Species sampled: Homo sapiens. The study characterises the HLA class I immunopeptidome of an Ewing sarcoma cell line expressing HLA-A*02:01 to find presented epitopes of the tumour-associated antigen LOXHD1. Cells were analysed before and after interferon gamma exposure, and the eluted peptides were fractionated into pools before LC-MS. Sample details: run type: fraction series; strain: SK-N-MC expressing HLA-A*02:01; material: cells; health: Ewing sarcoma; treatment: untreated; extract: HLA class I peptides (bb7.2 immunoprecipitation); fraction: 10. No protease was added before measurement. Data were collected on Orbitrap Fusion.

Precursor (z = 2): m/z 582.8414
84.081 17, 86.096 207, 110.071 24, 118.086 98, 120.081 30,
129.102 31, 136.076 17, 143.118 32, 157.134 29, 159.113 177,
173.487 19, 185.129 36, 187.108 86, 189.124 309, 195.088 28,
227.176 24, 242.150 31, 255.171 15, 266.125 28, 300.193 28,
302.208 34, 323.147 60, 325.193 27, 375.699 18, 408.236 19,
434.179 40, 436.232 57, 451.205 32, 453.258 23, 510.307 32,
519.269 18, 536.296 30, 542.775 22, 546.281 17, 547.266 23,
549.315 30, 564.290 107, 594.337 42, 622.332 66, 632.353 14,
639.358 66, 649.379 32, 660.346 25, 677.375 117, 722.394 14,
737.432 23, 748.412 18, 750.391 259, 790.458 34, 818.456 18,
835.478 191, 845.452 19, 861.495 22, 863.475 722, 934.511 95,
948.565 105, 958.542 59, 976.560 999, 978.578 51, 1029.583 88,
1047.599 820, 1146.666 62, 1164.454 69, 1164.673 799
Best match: SVIQGHQIIAV
Match confidence: very strong, 99%
Precursor error: +1.7 ppm
Share of listed intensity explained: 83%
Backbone bonds with an ion: 8 of 10
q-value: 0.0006
Neutral mass: 1163.668 Da
Order not shown by the fragments: S1-V2, G5-H6
Peak labels: 118.086 y1 +V, 189.124 y2 +A, 302.208 y3 +I, 737.432 y7, 978.578 y9 +IQ, 187.108 b2 +SV, 300.193 b3 +I, 622.332 b6 +QGH, 750.391 b7 +Q, 375.699 b7^2, 863.475 b8 +I, 976.560 b9 +I, 1047.599 b10 +A, 958.542 b9-18, 1029.583 b10-18, 159.113 a2, 594.337 a6, 722.394 a7, 835.478 a8, 948.565 a9, 1164.673 parent, 157.134 internal-IA-28, 185.129 internal-IA, 195.088 internal-GH, 227.176 internal-II, 242.150 internal-IQ, 266.125 internal-HQ, 323.147 internal-QGH, 436.232 internal-IQGH, 451.205 internal-QGHQ, 86.096 immonium L/I, 110.071 immonium H